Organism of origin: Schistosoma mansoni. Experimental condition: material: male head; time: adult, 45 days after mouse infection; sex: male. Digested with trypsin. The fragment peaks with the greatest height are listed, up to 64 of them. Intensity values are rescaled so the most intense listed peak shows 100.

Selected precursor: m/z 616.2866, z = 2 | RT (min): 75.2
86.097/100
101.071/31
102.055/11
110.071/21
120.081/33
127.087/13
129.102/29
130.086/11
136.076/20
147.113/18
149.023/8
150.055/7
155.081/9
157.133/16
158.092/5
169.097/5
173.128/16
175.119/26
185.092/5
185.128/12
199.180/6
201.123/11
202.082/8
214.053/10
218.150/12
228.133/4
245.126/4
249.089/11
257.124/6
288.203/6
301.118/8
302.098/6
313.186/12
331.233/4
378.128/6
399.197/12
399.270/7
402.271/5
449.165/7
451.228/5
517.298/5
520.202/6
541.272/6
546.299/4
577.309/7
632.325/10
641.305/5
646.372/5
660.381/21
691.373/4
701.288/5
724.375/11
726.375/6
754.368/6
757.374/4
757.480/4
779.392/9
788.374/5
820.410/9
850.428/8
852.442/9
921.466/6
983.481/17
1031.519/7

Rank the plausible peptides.
TM(ox)YC(cam)PAGFIR, very strong, 99%

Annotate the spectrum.
86.097 → L/I immonium
120.081 → F immonium
136.076 → Y immonium
158.092 → y1-NH3
175.119 → y1
185.092 → b2-CH4SO
249.089 → b2
288.203 → y2
546.299 → y5-NH3
660.381 → y6
820.410 → y7
983.481 → y8

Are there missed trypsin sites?
Zero missed sites.

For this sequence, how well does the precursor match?
Taking 616.2836 as the calculated m/z, the error equals +4.9 ppm.